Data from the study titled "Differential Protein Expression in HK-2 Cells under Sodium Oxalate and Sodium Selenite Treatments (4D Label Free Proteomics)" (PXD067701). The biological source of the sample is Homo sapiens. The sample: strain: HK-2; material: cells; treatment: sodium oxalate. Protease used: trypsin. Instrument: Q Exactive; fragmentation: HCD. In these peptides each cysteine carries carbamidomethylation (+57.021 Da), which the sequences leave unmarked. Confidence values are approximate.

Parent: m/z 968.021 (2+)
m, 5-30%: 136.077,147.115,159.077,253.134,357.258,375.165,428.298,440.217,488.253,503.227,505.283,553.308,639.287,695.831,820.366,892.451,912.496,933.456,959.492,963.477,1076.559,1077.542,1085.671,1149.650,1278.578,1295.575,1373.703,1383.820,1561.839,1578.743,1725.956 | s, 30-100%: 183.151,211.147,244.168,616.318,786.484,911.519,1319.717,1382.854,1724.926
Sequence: LPYNQPGTCYTLVALPK
Reliability: probable
PTMs: only the fixed ones
Molecular formula: C89H139N21O25S
Calculated mass: 1933.9972 Da
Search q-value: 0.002
Neutral mass: 1934.027 Da
Cleavage: one end was not made by the enzyme
Identified fragments:
y_12: 1319.717
y_2: 244.168
b_5: 616.318
b_2: 211.147
a_2: 183.151
Imm-Y: 136.077
int. PYNQ: 503.227
y_1: 147.115
b_4: 488.253
b_11-NH3: 1278.578
prec-NH3 2+: 959.492
y_4: 428.298
y_3: 357.258
b_11: 1295.575
y_14: 1561.839